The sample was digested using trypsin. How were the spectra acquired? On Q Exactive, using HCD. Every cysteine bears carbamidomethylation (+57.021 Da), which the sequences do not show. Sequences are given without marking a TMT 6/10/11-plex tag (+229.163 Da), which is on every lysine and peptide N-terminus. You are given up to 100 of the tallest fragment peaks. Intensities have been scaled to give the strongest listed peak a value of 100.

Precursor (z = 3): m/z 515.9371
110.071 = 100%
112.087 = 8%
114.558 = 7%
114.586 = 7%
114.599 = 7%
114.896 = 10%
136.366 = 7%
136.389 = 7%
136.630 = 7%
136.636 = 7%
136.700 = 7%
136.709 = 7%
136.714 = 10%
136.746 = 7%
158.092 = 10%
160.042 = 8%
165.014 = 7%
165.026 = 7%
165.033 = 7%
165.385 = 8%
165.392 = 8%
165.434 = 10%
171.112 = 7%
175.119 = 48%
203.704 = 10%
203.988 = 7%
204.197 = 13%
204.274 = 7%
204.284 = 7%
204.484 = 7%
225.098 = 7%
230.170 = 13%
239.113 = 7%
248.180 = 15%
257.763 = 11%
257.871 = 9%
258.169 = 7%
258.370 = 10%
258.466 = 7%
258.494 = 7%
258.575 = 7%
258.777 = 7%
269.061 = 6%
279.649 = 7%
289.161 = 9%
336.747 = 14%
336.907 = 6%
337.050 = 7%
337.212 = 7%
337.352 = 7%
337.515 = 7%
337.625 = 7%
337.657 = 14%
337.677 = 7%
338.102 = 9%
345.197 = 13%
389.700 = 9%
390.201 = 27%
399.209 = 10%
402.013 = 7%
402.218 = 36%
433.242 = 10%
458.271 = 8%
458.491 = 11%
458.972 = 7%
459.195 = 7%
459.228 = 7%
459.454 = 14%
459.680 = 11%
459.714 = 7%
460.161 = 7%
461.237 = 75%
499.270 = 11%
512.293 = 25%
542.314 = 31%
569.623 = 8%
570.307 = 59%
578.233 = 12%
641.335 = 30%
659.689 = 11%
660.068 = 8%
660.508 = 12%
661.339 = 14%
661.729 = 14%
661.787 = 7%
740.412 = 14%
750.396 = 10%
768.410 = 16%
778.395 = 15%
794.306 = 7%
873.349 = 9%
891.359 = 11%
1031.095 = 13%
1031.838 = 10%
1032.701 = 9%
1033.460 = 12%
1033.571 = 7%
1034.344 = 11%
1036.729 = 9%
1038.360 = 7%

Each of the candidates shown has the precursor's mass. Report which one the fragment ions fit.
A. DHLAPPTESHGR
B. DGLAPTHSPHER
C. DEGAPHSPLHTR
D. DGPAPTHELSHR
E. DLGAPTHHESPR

Candidate D. Looking at matched b and y ions, we get 2 for A, 3 for B, 2 for C, 11 for D and 2 for E.

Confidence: firm
Explained peaks: immonium H 110.071, immonium R-NH3 112.087, y1-NH3+ 158.092, y1+ 175.119, cleaved tag 230.170, b1+ 345.197, y6++ 389.700, y3+ 399.209, b2+ 402.218, b3+ 499.270, y4+ 512.293, a4+ 542.314, b4+ 570.307, y5+ 641.335, a6+ 740.412, b6-H2O+ 750.396, b6+ 768.410, y6+ 778.395